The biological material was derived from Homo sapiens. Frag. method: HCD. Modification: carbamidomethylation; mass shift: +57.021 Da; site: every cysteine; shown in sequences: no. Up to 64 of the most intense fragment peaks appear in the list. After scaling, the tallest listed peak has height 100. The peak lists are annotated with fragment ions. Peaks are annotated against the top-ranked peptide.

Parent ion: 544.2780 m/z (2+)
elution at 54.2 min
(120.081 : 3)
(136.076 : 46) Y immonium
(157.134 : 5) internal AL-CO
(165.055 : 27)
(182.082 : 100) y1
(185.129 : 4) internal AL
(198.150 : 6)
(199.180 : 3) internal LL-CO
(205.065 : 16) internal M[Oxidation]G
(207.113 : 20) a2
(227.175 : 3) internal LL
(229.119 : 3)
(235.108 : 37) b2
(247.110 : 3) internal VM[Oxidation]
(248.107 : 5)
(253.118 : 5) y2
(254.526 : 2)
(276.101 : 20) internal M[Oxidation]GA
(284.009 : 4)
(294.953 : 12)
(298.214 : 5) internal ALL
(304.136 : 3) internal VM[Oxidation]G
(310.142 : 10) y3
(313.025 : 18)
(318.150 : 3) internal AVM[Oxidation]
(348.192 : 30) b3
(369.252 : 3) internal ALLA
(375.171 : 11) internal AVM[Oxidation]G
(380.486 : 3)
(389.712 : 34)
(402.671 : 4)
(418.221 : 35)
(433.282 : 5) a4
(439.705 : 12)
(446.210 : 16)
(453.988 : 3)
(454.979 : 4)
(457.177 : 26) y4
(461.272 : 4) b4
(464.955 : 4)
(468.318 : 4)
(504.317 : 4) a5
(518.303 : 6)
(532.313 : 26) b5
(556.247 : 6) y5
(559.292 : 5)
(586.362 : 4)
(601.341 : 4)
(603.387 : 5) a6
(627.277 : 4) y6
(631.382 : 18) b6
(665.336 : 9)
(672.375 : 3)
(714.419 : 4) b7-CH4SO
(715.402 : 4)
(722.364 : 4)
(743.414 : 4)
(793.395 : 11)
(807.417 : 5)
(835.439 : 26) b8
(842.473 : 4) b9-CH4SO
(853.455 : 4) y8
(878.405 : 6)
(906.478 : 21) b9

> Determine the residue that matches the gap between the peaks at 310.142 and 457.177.
They sit 147.035 apart, and that matches methionine (M) with oxidation (residue mass 147.035).

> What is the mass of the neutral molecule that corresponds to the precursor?
Evaluating 2 × (m/z − 1.00728) gives 1086.541 Da.

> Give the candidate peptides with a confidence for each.
YALLAVM[Oxidation]GAY
Confidence: very strong

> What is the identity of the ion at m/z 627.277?
It is y6 at m/z 627.277: the last 6 residues (AVMGAY), charge 1+.